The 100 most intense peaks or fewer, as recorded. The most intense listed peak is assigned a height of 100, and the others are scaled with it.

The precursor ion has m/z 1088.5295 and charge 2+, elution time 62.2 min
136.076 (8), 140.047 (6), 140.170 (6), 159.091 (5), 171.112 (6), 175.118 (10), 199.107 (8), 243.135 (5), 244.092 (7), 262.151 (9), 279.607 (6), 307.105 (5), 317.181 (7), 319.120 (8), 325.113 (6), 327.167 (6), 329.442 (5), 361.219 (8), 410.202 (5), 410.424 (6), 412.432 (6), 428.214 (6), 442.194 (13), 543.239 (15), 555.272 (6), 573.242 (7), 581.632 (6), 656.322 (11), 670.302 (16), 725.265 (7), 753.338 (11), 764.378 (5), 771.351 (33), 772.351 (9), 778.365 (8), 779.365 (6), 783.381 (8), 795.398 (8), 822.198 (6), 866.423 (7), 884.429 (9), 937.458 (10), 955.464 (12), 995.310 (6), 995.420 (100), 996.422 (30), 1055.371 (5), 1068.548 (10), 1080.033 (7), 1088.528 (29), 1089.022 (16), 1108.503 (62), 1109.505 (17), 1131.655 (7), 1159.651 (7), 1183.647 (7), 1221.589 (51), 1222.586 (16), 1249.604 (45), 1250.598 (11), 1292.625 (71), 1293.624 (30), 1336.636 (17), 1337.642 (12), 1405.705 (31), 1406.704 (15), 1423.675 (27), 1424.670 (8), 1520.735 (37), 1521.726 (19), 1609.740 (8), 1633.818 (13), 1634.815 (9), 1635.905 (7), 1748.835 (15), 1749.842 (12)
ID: TPTQDLDIALLGC(+57.02)SSQDVSR - 99%
Calculated monoisotopic mass: 2175.0478 Da
Precursor error: -1.5 ppm
Intensity explained: 73%
From protein: Heat shock protein homolog (LOC116303828, A0A6P8ISI5)
Precursor neutral mass: 2175.044 Da
Residues the ladder does not order: T1-P2, T3-Q4, G12-C13, S14-D17
Peak assignments: y1 at 175.118, y2 at 262.151, y3 at 361.219, y7 at 778.365, y9 at 995.420, y10 at 1108.503, y11 at 1221.589, y12 at 1292.625, y13 at 1405.705, y14 at 1520.735, y15 at 1633.818, y16 at 1748.835, b2 at 199.107, b4 at 428.214, b5 at 543.239, b6 at 656.322, b7 at 771.351, b8 at 884.429, b9 at 955.464, b10 at 1068.548, b4-H2O at 410.202, b7-H2O at 753.338, b8-H2O at 866.423, b9-H2O at 937.458, a2 at 171.112, parent 2+ at 1088.528, int QD at 244.092, int PTQ at 327.167, int PTQD at 442.194, int PTQDL at 555.272, int PTQDLD at 670.302, b7 13C at 772.351, y7 13C at 779.365, y9 13C at 996.422, parent 2+ 13C at 1089.022, y10 13C at 1109.505, y11 13C at 1222.586, y12 13C at 1293.624, y13 13C at 1406.704, y14 13C at 1521.726, y15 13C at 1634.815, y16 13C at 1749.842

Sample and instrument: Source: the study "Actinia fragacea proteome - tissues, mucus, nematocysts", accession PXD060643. The sample is from Actinia fragacea. Sample conditions: extract: SDT buffer protein extract, trypsin digest. For digestion, trypsin was used. Measurements were performed with Q Exactive HF as the instrument.